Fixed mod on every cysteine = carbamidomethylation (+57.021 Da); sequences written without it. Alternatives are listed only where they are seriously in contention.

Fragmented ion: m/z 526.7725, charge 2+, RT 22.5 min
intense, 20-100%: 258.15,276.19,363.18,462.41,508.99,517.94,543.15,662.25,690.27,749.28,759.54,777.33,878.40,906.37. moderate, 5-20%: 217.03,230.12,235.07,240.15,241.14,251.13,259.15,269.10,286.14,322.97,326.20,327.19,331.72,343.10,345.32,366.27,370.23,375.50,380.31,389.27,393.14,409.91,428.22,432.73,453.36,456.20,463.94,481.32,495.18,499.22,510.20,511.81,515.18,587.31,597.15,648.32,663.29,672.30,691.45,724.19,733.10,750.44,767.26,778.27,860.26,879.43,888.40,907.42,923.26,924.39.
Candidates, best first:
1. ERGISFSEK, probability 0.99
Modified residues: none | Theoretical neutral mass: 1051.5298 Da | Precursor mass error: +0.6 ppm | Taxon: Bacillus subtilis
Interpreted peaks: y2+ = 276.19; y3+ = 363.18; y4+ = 510.20; y5+ = 597.15; y7+ = 767.26; y8++ = 462.41; b2+ = 286.14; b3+ = 343.10; b4+ = 456.20; b5+ = 543.15; b6+ = 690.27; b7+ = 777.33; b8+ = 906.37; y7-H2O+ = 749.28; b2-NH3+ = 269.10; b3-NH3+ = 326.20; b6-H2O+ = 672.30; b8-H2O+ = 888.40; a2+ = 258.15; a4+ = 428.22; precursor-H2O++ = 517.94; b6+ M+1 = 691.45; y7-H2O+ M+1 = 750.44; b7+ M+1 = 778.27; b8+ M+1 = 907.42

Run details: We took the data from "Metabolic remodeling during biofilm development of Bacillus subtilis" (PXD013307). The sample originates from Bacillus subtilis subsp. subtilis NCIB 3610 = ATCC 6051 = DSM 10. Sample details: strain: NCIB 3610; material: pellicle biofilm cells; time: 28 h. Proteins were digested with trypsin. Fragmentation mode: HCD. MS2 resolution: low (0.5 m/z tolerance).